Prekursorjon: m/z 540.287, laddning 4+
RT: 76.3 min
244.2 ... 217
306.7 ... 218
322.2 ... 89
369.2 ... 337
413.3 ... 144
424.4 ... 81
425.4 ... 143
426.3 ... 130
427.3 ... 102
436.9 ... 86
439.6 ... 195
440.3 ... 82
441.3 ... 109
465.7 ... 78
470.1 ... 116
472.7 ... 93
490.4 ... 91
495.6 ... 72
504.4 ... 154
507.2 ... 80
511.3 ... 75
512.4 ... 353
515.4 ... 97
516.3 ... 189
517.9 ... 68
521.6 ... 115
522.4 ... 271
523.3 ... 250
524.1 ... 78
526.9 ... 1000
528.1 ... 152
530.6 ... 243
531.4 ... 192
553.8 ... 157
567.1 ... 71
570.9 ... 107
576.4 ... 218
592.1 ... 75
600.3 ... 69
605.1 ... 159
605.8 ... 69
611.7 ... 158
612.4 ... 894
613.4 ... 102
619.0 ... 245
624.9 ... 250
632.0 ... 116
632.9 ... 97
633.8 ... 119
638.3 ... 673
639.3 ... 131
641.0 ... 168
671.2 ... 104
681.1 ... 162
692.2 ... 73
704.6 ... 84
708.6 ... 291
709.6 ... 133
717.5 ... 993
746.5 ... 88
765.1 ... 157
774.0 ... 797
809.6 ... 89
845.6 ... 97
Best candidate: KIPMFNFEVPTELPGVDPK (confident)
Mods: none; Calculated mass: 2157.1180 Da; Intensity explained: 40%; Bonds covered: 7 of 18; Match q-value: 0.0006; Taxon: Butyrivibrio fibrisolvens; Stretches of unproven order: K1-F7, P10-E12, G15-D17, P18-K19
Peak annotations: y2 = 244.2, b3-NH3 = 322.2, b8++ = 504.4, y5 = 515.4, y10-H2O++ = 517.9, y10++ = 526.9, b9++ = 553.8, y11++ = 576.4, b5-NH3 = 600.3, y6 = 612.4, y6 13C = 613.4, y12++ = 641.0, b12++ = 717.5, b13++ = 774.0

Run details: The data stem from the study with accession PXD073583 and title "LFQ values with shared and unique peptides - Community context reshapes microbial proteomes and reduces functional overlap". Experimental condition: medium: YCFA medium. Protease for the digest: trypsin. Precursor fragmentation: CID. Fragment m/z values are accurate only to about 0.5.